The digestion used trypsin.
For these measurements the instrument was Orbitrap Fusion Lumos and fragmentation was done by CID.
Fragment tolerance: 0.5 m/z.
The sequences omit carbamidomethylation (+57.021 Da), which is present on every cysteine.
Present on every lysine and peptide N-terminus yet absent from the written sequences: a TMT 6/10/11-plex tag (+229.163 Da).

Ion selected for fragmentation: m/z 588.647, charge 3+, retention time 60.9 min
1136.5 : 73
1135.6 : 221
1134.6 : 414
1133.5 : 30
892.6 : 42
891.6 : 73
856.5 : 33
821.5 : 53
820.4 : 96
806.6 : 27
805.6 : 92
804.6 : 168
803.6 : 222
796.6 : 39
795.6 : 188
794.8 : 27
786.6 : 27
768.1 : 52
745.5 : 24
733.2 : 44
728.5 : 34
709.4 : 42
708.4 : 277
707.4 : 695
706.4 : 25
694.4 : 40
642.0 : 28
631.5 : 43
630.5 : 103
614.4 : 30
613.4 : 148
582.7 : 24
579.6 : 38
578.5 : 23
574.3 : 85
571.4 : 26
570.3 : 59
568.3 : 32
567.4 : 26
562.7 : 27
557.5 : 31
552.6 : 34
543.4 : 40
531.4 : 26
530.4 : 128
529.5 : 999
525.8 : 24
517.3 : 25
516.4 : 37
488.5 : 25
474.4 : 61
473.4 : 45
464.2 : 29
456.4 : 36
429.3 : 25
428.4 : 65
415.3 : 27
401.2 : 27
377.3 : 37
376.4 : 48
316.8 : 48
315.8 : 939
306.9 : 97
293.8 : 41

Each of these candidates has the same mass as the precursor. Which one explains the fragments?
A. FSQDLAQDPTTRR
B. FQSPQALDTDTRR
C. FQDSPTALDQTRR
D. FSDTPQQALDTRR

Answer: A

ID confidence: 0.99
Peak annotations: 529.5 [y9^2]; 315.8 [y8^3 or y5^2]; 707.4 [b4]; 1134.6 [b8]; 708.4 [b4+i]; 803.6 [b5-NH3]; 1135.6 [b8+i]; 795.6 [b12^2]; 613.4 [y5-NH3]; 630.5 [y5]; 820.4 [b5]; 574.3 [b3-H2O]; 891.6 [b6]; 821.5 [b5+i]; 631.5 [y5+i]; 892.6 [b6+i]; 694.4 [y12^2]; 516.4 [y4-NH3]; 614.4 [y5-NH3+i]; 464.2 [b2]; 745.5 [y6]